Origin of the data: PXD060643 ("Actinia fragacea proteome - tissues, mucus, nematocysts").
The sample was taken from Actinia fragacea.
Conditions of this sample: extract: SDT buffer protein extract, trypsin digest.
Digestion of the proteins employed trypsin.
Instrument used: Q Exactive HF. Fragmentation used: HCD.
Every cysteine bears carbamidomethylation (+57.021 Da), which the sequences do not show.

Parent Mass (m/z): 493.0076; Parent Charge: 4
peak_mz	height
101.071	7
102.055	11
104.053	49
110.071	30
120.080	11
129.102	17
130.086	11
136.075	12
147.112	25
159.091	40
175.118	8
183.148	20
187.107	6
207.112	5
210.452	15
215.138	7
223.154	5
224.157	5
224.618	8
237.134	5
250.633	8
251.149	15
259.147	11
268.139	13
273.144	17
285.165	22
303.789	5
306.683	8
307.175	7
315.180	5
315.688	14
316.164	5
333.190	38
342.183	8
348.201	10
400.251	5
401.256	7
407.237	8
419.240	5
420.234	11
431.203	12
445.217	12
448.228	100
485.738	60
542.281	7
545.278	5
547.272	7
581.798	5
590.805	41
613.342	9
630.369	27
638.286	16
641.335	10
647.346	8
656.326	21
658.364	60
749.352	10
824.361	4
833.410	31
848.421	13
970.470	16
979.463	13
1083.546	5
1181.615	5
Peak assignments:
mz,ion
147.112,y1 +K
333.190,y2 +W
647.346,y6
833.410,y8 +GE
970.470,y9 +H
485.738,y9^2
1083.546,y10 +I
542.281,y10^2
590.805,y11^2 +P
656.326,y12^2 +M
285.165,b2 +QR
448.228,b3 +Y
224.618,b3^2
545.278,b4 +P
273.144,b4^2
658.364,b5 +I
129.102,y1-H2O
130.086,y1-NH3
315.180,y2-H2O
316.164,y2-NH3
581.798,y11-H2O^2
268.139,b2-NH3
431.203,b3-NH3
641.335,b5-NH3
101.071,a1
420.234,a3
630.369,a5
223.154,int IH-CO
251.149,int IH
342.183,int PIM
348.201,int PIH
102.055,Imm-E
104.053,Imm-M
110.071,Imm-H
136.075,Imm-Y
159.091,Imm-W
Best hit: QRYPIMPIHGEGSAVWK
Probability correct: 99%
Molecular formula: C90H137N25O23S
Error: -1.4 ppm
Intensity explained: 75%
Backbone bonds with an ion: 11 of 16